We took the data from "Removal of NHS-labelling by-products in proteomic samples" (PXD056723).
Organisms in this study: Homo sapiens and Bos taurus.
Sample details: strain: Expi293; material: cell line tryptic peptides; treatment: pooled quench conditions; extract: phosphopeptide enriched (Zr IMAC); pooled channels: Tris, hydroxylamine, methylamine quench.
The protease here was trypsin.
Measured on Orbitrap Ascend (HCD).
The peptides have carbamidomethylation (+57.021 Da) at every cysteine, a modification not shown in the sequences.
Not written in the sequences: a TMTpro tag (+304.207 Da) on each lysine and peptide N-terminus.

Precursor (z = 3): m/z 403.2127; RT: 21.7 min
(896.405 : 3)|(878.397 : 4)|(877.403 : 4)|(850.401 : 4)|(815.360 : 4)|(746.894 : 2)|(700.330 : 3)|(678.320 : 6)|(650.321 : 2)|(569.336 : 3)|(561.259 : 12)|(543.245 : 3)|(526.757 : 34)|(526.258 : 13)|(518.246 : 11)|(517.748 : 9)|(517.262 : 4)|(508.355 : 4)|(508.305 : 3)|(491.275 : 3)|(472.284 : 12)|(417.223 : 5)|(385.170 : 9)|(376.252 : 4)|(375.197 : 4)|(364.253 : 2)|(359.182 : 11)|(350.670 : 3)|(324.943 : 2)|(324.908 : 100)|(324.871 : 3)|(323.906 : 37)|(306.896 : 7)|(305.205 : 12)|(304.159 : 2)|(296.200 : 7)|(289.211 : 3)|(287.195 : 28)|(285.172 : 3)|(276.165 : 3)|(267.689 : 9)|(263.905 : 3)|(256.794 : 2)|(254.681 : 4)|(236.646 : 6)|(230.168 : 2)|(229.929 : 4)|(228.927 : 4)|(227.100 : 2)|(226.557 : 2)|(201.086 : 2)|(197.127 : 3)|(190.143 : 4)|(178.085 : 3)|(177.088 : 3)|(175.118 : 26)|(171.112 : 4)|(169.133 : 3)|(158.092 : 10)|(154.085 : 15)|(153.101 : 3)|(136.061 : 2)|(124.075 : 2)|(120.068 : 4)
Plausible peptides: {"ADRGEAER": "almost certain"}
Molecular formula: C42[13C]7H83N15[15N]2O18 | Calculated monoisotopic mass: 1206.6278 Da | Error: -9.5 ppm | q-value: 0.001 | Protein match: Hepatoma-derived growth factor-related protein 2 (HDGFL2, Q7Z4V5) | Order not shown by the fragments: G4-E5
Peak identities:
ion	m/z
y1-NH3	158.09
y1	175.12
y2	304.16
y6-NH3^2+	350.67
y6^2+	359.18
y3	375.20
b1	376.25
b5^2+	417.22
b2	491.28
b7^2+	517.26
y5-H2O	543.25
y5	561.26
y6-NH3	700.33
y7-NH3	815.36